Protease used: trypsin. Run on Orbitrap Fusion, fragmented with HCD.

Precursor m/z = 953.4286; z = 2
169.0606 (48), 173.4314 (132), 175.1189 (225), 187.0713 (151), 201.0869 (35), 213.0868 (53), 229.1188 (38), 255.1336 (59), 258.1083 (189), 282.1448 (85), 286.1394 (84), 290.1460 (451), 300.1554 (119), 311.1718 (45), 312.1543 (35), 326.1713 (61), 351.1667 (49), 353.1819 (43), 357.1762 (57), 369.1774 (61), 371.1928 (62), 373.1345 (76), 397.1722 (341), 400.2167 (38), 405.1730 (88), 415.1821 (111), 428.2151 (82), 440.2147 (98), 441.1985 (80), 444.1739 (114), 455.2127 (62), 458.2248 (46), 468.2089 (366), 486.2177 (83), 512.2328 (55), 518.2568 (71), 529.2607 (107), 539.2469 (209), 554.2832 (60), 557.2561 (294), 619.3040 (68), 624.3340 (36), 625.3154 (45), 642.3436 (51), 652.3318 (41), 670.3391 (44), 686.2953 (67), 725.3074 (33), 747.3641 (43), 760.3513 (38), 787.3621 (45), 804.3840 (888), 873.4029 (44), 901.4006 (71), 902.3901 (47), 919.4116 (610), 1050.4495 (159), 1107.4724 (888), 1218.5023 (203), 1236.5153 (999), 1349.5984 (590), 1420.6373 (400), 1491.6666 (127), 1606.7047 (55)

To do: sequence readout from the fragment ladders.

Precursor m/z 953.4286, charge 2+, neutral mass 1904.843 Da.

y series read C-terminus first; origin at water plus a proton (19.018):
y1 175.1189: +156.1011 = R
y2 290.1460: +115.0271 = D
y3 405.1730: +115.0270 = D
y4 518.2568: +113.0838 = L/I
y5 619.3040: +101.0472 = T
y6 747.3641: +128.0601 = Q
y7 804.3840: +57.0199 = G
y8 919.4116: +115.0276 = perhaps D
y9 1050.4495: +131.0379 = M
y10 1107.4724: +57.0229 = G
y11 1236.5153: +129.0429 = E
y12 1349.5984: +113.0831 = L/I
y13 1420.6373: +71.0389 = A
y14 1491.6666: +71.0293 = A
y15 1606.7047: +115.0381 = D
From the last y ion up to MH+: 299.15 = a mass that would fit L/I + W

b ladder (N-terminus first), start = proton (1.007):
b 187.0713: +186.0640 = a mass that would fit W, or A + D, or E + G
b 300.1554: +113.0841 = L/I
b 415.1821: +115.0267 = D
b 486.2177: +71.0356 = A
b 557.2561: +71.0384 = A
b 670.3391: +113.0830 = L/I

Result: [gap 186.0640]LDAALEGM[gap 115.0276]GQTLDDR, incomplete where a mass is shown. L is written for L/I.

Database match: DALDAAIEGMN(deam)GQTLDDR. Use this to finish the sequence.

- DA: calculated 186.064, observed 186.0640
- N(deam): calculated 115.027, observed 115.0276
Total: 1904.842 Da calculated, 1904.843 Da from the precursor.

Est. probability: 0.99
What each peak is:
169.0606  b2-H2O
175.1189  y1
187.0713  b2
229.1188  int. LD
258.1083  int. DAA
282.1448  b3-H2O
290.1460  y2
300.1554  b3
371.1928  int. ALDA
397.1722  b4-H2O
400.2167  int. GQTL
405.1730  y3
415.1821  b4
458.2248  a5
468.2089  b5-H2O
486.2177  b5
518.2568  y4
529.2607  a6
539.2469  b6-H2O
557.2561  b6
619.3040  y5
642.3436  a7
652.3318  b7-H2O
670.3391  b7
747.3641  y6
787.3621  y7-NH3
804.3840  y7
901.4006  y8-H2O
902.3901  y8-NH3
919.4116  y8
1050.4495  y9
1107.4724  y10
1218.5023  y11-H2O
1236.5153  y11
1349.5984  y12
1420.6373  y13
1491.6666  y14
1606.7047  y15